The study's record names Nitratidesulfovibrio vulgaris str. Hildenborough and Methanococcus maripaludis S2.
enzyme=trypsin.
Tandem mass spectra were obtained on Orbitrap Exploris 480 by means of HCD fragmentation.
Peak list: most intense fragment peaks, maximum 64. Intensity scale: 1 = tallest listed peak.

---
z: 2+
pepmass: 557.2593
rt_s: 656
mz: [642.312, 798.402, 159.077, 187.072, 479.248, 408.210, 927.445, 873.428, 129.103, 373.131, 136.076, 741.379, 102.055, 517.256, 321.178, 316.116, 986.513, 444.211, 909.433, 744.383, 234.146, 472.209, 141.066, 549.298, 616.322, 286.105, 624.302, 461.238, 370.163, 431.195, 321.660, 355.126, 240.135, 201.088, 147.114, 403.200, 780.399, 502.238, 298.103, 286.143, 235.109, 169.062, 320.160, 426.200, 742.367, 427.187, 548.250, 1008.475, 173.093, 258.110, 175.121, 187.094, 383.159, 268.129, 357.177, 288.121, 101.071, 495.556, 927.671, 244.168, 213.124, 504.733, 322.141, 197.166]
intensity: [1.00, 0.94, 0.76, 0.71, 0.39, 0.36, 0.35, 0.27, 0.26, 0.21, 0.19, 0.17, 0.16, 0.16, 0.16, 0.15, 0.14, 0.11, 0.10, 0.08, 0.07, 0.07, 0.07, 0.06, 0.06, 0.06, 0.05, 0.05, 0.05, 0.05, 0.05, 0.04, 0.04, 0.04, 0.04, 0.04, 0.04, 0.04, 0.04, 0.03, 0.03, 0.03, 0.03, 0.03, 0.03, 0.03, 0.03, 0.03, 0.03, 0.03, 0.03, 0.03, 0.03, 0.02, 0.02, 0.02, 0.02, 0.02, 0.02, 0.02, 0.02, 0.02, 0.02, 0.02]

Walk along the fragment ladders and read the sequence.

The precursor sits at m/z 557.2593 with charge 2+, so the neutral mass is 1112.504 Da.

With water plus a proton (19.018) as the starting point, the y ladder from the C-terminus reads:
y1 147.114: +128.096 = K
y2 234.146: +87.032 = S
y3 321.178: +87.032 = S
y4 408.210: +87.032 = S
y5 479.248: +71.038 = A
y6 642.312: +163.064 = Y
y7 741.379: +99.067 = V
y8 798.402: +57.023 = G
y9 927.445: +129.043 = E
How far from the last y ion to MH+? 186.07 = a gap consistent with W, or A + D, or E + G

Reading from the N-terminal end, the b series starts at a proton (1.007):
b 187.072: +186.065 = a gap consistent with W, or A + D, or E + G
b 316.116: +129.044 = E
b 472.209: +156.093 = a gap consistent with R, or G + V

Partial sequence: {186.065}EGVYASSSK.

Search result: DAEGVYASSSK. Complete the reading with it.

- DA: calculated 186.064, observed 186.065
The peptide's calculated mass is 1112.499 Da.

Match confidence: very high
Peaks accounted for: 102.06 (imm. E), 129.10 (y1-H2O), 136.08 (imm. Y), 147.11 (y1), 159.08 (a2), 169.06 (b2-H2O), 173.09 (internal AE-CO), 187.07 (b2), 201.09 (internal AE), 234.15 (y2), 235.11 (internal YA), 258.11 (internal AEG), 268.13 (internal EGV-H2O), 286.14 (internal EGV), 288.12 (a3), 298.10 (b3-H2O), 316.12 (b3), 320.16 (internal GVY), 321.18 (y3), 321.66 (y6++), 322.14 (internal YAS), 355.13 (b4-H2O), 357.18 (internal AEGV), 408.21 (y4), 444.21 (a5), 461.24 (y5-H2O), 472.21 (b5), 479.25 (y5), 548.25 (precursor-H2O++), 624.30 (y6-H2O), 642.31 (y6), 741.38 (y7), 780.40 (y8-H2O), 798.40 (y8), 909.43 (y9-H2O), 927.45 (y9)
Probably co-isolated: KIEQVPMNR (2+), giving 175.12 (y1), 517.26 (y4), 616.32 (y5), 744.38 (y6), 873.43 (y7), 986.51 (y8)